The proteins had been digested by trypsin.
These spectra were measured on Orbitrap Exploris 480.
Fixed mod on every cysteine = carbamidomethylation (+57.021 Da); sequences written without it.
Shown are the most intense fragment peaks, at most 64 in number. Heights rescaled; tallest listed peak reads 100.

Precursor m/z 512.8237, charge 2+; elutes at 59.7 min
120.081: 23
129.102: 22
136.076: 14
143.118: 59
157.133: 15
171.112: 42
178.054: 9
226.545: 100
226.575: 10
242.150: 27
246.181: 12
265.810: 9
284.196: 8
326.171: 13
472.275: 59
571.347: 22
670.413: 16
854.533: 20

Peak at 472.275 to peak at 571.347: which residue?
The distance between the peaks is 99.072, which fits the residue mass of valine (V), 99.068.

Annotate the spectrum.
- 246.18: y2 +VK
- 472.28: y4 +PE
- 571.35: y5 +V
- 670.41: y6 +V
- 854.53: y8 +AL
- 171.11: b2 +AV
- 242.15: b3 +A
- 129.10: y1-H2O
- 143.12: a2
- 284.20: VAL internal
- 326.17: VPE internal

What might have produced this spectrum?
AVALVVPEVK
Confidence in the match: 99%

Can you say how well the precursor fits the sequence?
By calculation the m/z is 512.8237, which means an error of 0.0 ppm.